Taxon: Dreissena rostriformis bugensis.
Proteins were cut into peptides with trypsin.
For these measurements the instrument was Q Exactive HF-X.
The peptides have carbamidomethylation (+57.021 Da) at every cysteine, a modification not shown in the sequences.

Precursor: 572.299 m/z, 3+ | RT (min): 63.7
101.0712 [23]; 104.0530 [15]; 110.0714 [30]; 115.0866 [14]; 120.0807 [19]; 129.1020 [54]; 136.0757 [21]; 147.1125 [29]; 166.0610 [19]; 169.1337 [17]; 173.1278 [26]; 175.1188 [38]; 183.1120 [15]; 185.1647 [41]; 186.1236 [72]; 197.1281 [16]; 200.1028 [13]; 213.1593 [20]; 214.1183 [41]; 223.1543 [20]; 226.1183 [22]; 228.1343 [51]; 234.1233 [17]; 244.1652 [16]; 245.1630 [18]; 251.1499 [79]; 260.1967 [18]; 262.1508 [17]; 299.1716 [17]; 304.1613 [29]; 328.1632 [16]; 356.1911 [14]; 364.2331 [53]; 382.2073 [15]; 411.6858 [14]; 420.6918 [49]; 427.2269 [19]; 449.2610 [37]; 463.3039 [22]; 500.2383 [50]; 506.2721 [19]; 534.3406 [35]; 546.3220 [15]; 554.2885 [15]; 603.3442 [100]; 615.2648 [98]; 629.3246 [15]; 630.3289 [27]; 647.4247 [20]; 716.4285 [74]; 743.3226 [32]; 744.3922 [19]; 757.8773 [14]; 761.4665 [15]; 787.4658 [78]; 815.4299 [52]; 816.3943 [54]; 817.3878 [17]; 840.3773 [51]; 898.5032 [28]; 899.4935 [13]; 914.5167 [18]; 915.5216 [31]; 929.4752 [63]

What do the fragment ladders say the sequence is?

The precursor m/z of 572.299 at charge 3+ translates to a neutral mass of 1713.875 Da.

The y ladder begins at 19.018 (water plus a proton) and is read from the C-terminus:
y1 175.1188: +156.1010 = R
y ion 500.2383: +325.1195 = residues left unassigned
y ion 615.2648: +115.0265 = tentatively D
y ion 743.3226: +128.0578 = Q
y ion 840.3773: +97.0547 = P
MH+ exceeds the last y ion by 874.51, corresponding to residues left unassigned

The b ions, taken from the N-terminus, build up from a proton (1.007):
b2 251.1499: +250.1426 = a gap that could be H + L/I
b3 364.2331: +113.0832 = L/I
b4 463.3039: +99.0708 = V
b5 534.3406: +71.0367 = A
b6 647.4247: +113.0841 = L/I
b7 761.4665: +114.0418 = N

Between the cleavages of b 761.4665 and y 840.3773, by the precursor mass: 114.05 = N

The steps fix [gap 250.1426]LVALNNPQ[gap 115.0265][gap 325.1195]R, where a mass stands for residues that they leave open. Mass does not tell L from I, so L stands for either.

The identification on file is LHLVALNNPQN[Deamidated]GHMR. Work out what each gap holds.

250.1426: LH, 250.143 by calculation
115.0265: N[Deamidated], 115.027 by calculation
325.1195: GHM, 325.121 by calculation
Total: 1713.873 Da calculated, 1713.875 Da from the precursor.

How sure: 0.99
Matched peaks: imm(Q) = 101.0712, imm(M) = 104.0530, imm(H) = 110.0714, y1 = 175.1188, a2 = 223.1543, b2 = 251.1499, int(ALN) = 299.1716, b3 = 364.2331, y7^2+ = 420.6918, b4 = 463.3039, y4 = 500.2383, b5 = 534.3406, y5 = 615.2648, b6 = 647.4247, y6 = 743.3226, b7 = 761.4665, y7 = 840.3773